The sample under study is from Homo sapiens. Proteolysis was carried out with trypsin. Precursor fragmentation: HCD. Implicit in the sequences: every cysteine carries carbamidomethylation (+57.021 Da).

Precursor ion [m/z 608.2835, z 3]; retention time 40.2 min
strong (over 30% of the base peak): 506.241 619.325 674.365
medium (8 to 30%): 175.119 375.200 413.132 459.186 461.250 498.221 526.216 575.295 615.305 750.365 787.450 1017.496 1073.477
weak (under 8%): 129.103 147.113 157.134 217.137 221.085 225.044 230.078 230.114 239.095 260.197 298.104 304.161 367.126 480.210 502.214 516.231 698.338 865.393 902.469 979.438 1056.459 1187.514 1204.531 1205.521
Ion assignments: y(1) at 175.12; y(2) at 304.16; y(3) at 375.20; y(4) at 506.24; y(5) at 619.33; y(6) at 750.37; y(7) at 865.39; y(8) at 979.44; b(5) at 516.23; b(6) at 615.31; b(10) at 1073.48; b(5)-18 at 498.22; b(7)-18 at 698.34; b(10)-17 at 1056.46; int ND at 230.08; int TQ at 230.11; int TQND at 459.19
Best candidate: IN(+0.98)GTEVTQNDMIMAER (secure, 99%)
Calculated monoisotopic mass: 1821.8237 Da; Matched intensity: 59%; Bonds covered: 10 of 15; From protein: Leucine-rich repeat-containing protein 49 (LRRC49, Q8IUZ0); Organism: Homo sapiens; Precursor neutral mass: 1821.829 Da